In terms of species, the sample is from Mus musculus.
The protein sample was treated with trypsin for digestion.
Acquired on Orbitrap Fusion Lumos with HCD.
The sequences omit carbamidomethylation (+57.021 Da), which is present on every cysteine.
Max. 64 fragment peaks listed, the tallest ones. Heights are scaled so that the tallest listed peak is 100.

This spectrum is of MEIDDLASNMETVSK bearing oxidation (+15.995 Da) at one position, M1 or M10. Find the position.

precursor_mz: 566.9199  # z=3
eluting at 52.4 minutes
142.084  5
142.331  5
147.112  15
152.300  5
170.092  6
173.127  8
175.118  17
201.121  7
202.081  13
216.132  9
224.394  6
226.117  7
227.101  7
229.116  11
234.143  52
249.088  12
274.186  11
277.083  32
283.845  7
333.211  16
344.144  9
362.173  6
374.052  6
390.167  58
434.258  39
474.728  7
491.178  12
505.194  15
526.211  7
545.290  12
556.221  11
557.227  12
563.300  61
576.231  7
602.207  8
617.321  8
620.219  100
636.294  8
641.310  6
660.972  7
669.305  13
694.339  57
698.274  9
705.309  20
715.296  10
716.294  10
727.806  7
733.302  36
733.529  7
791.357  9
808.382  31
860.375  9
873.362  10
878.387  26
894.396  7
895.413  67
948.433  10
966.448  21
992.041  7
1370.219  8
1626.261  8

M1 bears the modification, and the peptide is M[Oxidation]EIDDLASNMETVSK. b3 at 390.167, b5 at 620.219 and y8 at 895.413 can be explained by M1 but not by M10.

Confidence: high, 99%
Peak assignments: b5 620.219; y8 895.413; y5 563.300; b3 390.167; y6 694.339; y2 234.143; y4 434.258; b6 733.302; b2 277.083; y7 808.382; y8-NH3 878.387; y9 966.448; a6 705.309; y3 333.211; y1 147.112; b4 505.194; int(SN) 202.081; b6-CH4SO 669.305; y5-H2O 545.290; a2 249.088; b5-CH4SO 556.221; int(ID) 229.116; y9-H2O 948.433; b8-H2O 873.362; b6-H2O 715.296; y2-H2O 216.132; int(IDD) 344.144; y7-NH3 791.357; b5-H2O 602.207; int(TV-CO) 173.127; int(TV) 201.121; y9-H2O^2 474.728; a3 362.173